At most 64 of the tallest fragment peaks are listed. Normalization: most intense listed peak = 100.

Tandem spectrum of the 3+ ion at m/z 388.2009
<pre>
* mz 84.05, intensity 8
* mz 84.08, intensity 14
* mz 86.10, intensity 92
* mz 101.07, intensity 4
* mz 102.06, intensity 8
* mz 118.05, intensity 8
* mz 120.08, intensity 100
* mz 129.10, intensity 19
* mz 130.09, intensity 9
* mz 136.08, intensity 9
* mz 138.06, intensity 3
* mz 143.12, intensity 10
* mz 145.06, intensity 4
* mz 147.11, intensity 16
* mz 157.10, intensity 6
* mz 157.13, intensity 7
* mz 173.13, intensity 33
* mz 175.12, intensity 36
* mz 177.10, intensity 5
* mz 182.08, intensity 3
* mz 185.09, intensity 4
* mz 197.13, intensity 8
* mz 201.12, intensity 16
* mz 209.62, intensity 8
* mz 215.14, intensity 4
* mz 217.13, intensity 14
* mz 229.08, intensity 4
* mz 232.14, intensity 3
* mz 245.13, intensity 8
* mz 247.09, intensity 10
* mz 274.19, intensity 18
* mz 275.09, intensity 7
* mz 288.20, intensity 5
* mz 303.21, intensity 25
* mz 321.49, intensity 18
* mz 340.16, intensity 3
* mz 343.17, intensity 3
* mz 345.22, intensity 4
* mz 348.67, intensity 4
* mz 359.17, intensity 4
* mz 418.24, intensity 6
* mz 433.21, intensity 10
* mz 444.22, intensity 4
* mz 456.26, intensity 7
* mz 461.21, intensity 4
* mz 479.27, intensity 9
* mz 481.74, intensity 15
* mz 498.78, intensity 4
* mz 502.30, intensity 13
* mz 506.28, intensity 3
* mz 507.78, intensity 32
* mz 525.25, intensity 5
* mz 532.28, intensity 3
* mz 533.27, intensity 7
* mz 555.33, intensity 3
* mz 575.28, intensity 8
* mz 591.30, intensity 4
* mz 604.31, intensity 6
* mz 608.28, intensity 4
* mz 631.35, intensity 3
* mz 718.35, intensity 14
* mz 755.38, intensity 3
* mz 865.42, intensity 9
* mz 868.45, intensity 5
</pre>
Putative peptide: ISPFNAN(deam)DKR
Posterior probability: 0.98
Monoisotopic mass: 1161.5778 Da | Precursor error: +2.6 ppm | Explained intensity: 60% | Bonds covered: 9 of 9 | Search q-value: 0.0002 | Stretches of unproven order: none
Peak labels:
<pre>
* mz 84.05, intensity 8, id ?
* mz 84.08, intensity 14, id K-NH3 immonium
* mz 86.10, intensity 92, id L/I immonium
* mz 101.07, intensity 4, id ?
* mz 102.06, intensity 8, id ?
* mz 118.05, intensity 8, id ?
* mz 120.08, intensity 100, id F immonium
* mz 129.10, intensity 19, id ?
* mz 130.09, intensity 9, id ?
* mz 136.08, intensity 9, id ?
* mz 138.06, intensity 3, id ?
* mz 143.12, intensity 10, id ?
* mz 145.06, intensity 4, id ?
* mz 147.11, intensity 16, id ?
* mz 157.10, intensity 6, id internal SP-CO
* mz 157.13, intensity 7, id ?
* mz 173.13, intensity 33, id a2
* mz 175.12, intensity 36, id y1
* mz 177.10, intensity 5, id ?
* mz 182.08, intensity 3, id ?
* mz 185.09, intensity 4, id internal SP
* mz 197.13, intensity 8, id ?
* mz 201.12, intensity 16, id b2
* mz 209.62, intensity 8, id y3^2+
* mz 215.14, intensity 4, id ?
* mz 217.13, intensity 14, id internal PF-CO
* mz 229.08, intensity 4, id ?
* mz 232.14, intensity 3, id ?
* mz 245.13, intensity 8, id internal PF
* mz 247.09, intensity 10, id ?
* mz 274.19, intensity 18, id ?
* mz 275.09, intensity 7, id ?
* mz 288.20, intensity 5, id ?
* mz 303.21, intensity 25, id y2
* mz 321.49, intensity 18, id y8^3+
* mz 340.16, intensity 3, id ?
* mz 343.17, intensity 3, id ?
* mz 345.22, intensity 4, id ?
* mz 348.67, intensity 4, id ?
* mz 359.17, intensity 4, id internal PFN
* mz 418.24, intensity 6, id y3
* mz 433.21, intensity 10, id y7^2+
* mz 444.22, intensity 4, id ?
* mz 456.26, intensity 7, id ?
* mz 461.21, intensity 4, id ?
* mz 479.27, intensity 9, id ?
* mz 481.74, intensity 15, id y8^2+
* mz 498.78, intensity 4, id ?
* mz 502.30, intensity 13, id ?
* mz 506.28, intensity 3, id ?
* mz 507.78, intensity 32, id ?
* mz 525.25, intensity 5, id y9^2+
* mz 532.28, intensity 3, id ?
* mz 533.27, intensity 7, id y4
* mz 555.33, intensity 3, id ?
* mz 575.28, intensity 8, id ?
* mz 591.30, intensity 4, id ?
* mz 604.31, intensity 6, id y5
* mz 608.28, intensity 4, id ?
* mz 631.35, intensity 3, id ?
* mz 718.35, intensity 14, id y6
* mz 755.38, intensity 3, id ?
* mz 865.42, intensity 9, id y7
* mz 868.45, intensity 5, id ?
</pre>

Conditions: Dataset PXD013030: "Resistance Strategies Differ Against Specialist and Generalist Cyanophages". Conditions of this sample: organism: Synechococcus; treatment: cyanophage infection. enzyme=trypsin. Spectra were recorded on Q Exactive using HCD fragmentation.